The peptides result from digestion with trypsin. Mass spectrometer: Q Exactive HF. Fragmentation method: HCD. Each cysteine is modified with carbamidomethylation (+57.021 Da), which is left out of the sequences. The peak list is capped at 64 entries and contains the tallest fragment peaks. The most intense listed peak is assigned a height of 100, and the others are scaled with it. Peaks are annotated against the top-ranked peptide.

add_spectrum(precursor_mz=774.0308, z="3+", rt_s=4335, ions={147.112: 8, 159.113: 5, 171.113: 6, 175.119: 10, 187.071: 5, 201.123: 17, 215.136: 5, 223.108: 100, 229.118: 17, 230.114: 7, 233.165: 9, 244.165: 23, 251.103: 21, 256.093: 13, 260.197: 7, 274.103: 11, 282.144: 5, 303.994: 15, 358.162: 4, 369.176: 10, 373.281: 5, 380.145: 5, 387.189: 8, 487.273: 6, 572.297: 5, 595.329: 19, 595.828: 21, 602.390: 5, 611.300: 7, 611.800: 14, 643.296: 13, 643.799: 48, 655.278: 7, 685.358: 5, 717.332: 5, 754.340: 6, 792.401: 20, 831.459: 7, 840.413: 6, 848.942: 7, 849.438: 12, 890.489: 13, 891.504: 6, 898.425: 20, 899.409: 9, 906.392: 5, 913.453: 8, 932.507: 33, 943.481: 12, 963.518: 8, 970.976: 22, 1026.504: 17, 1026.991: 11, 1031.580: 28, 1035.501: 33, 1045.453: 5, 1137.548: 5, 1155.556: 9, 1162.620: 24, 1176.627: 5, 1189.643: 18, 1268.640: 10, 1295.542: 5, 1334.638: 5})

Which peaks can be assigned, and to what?
147.112 [y1]; 244.165 [y2]; 572.297 [y5]; 898.425 [y8]; 1026.504 [y9]; 1155.556 [y10]; 1268.640 [y11]; 792.401 [y14(2+)]; 848.942 [y15(2+)]; 913.453 [y16(2+)]; 970.976 [y17(2+)]; 1035.501 [y18(2+)]; 251.103 [b2]; 380.145 [b3]; 1137.548 [y10-H2O]; 840.413 [y15-NH3(2+)]; 1026.991 [y18-NH3(2+)]; 223.108 [a2]; 358.162 [internal DEL]; 849.438 [y15(2+) 13C]

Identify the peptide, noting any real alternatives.
  SYEDELSEVLEKPNDQAEPK, probability 0.99

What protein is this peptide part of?
Chromogranin-A (CHGA, P05059), residues 99 to 118 (not unique: other genes encoding it, 1).